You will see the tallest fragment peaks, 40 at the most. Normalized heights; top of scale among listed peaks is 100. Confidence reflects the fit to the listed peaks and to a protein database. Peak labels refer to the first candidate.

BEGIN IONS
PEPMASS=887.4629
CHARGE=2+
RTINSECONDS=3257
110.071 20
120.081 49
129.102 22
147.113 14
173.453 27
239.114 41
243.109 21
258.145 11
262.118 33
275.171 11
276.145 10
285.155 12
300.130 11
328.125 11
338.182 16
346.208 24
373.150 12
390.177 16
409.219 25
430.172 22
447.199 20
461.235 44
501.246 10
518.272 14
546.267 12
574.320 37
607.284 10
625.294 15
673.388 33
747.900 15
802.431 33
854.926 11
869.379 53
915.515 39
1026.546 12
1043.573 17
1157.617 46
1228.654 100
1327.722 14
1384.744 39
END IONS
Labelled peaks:
y_1	147.113
y_2	275.171
y_3	346.208
y_4	461.235
y_5	574.320
y_6	673.388
y_7	802.431
y_8	915.515
y_9	1043.573
y_10	1157.617
y_11	1228.654
y_12	1327.722
y_13	1384.744
b_2	262.118
b_3	390.177
b_4	447.199
b_5	546.267
y_1-H2O	129.102
y_2-NH3	258.145
y_9-NH3	1026.546
y_14-H2O²⁺	747.900
b_3-NH3	373.150
b_4-NH3	430.172
a_5	518.272
internal NQ	243.109
internal QGV	285.155
internal NQG	300.130
imm F	120.081
What it could be:
* FNQGVANQLEVLDAQK | 99%
Modifications: none; Elemental formula: C77H124N22O26; Calculated monoisotopic mass: 1772.9057 Da; Mass error: +3.1 ppm; Backbone bonds with an ion: 14 of 15; Species: Sulfurospirillum multivorans; Neutral mass: 1772.911 Da; Residues the ladder does not order: F1-N2

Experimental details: Organisms in this study: Sulfurospirillum multivorans and Sulfurospirillum cavolei NBRC 109482. Recorded for this sample: material: cells; extract: crude extract, short SDS gel cleanup. The protease here was trypsin. The instrument was Orbitrap Fusion, and the fragmentation method was HCD.